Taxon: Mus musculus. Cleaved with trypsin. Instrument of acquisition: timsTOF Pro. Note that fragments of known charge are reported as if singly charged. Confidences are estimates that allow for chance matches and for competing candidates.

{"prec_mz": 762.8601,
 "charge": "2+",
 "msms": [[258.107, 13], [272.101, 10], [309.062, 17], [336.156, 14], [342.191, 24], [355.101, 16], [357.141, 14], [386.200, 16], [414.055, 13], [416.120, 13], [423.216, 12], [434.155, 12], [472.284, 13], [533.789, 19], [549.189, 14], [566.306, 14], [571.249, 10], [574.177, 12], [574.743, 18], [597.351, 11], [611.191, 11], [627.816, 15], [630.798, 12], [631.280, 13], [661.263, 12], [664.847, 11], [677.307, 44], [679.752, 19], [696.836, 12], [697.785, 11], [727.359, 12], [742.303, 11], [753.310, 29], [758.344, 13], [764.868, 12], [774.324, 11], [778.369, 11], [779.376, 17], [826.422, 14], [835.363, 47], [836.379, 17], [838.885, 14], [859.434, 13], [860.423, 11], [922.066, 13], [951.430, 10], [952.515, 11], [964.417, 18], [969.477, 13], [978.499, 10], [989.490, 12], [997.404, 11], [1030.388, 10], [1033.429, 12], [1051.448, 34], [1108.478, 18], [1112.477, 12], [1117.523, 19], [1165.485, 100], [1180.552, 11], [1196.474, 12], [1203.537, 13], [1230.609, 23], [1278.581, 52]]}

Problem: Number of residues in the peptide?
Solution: A total of 14 residues.

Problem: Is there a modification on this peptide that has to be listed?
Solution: Yes. Modification entry: carbamidomethylation on C13.

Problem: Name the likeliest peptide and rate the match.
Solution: VFLGGSEGTLNDC(cam)R
Confidence: 99%

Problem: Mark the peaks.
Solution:
  574.743 y11-17^2+
  631.280 y12-17^2+
  677.307 y5
  835.363 y7
  964.417 y8
  1033.429 y9-18
  1051.448 y9
  1108.478 y10
  1165.485 y11
  1278.581 y12

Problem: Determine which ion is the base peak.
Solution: What appears at m/z 1165.485 is y11, namely the last 11 residues (GGSEGTLNDCR), charge 1+.

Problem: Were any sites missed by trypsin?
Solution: No missed sites.